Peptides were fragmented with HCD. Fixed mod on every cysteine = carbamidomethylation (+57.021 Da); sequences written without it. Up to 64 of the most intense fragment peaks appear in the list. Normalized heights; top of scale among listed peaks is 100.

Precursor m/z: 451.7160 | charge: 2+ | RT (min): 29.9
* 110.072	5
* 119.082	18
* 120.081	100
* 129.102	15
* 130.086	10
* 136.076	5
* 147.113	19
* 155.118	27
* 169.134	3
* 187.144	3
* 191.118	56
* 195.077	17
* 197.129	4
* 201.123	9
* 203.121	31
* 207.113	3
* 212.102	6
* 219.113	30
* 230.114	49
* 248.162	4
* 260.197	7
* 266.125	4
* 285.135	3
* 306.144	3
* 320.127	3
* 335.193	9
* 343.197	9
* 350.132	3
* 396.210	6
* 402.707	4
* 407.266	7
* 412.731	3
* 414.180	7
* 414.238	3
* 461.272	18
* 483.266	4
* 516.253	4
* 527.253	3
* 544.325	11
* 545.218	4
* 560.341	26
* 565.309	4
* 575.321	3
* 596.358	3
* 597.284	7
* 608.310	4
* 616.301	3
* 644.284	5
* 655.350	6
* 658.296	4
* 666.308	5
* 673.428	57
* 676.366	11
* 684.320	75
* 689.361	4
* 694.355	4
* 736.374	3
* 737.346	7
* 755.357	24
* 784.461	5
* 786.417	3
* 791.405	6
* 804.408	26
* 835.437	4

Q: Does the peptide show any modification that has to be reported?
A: Modifications to report: none.

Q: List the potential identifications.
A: FASFDSTK
ID confidence: 0.99

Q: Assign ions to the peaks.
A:
y1 147.11
y2 248.16
y3 335.19
y5 597.28
y6 684.32
y7 755.36
b2 219.11
b3 306.14
y1-H2O 129.10
y1-NH3 130.09
y6-H2O 666.31
y7-H2O 737.35
a2 191.12
int. SFD 350.13
Imm-F 120.08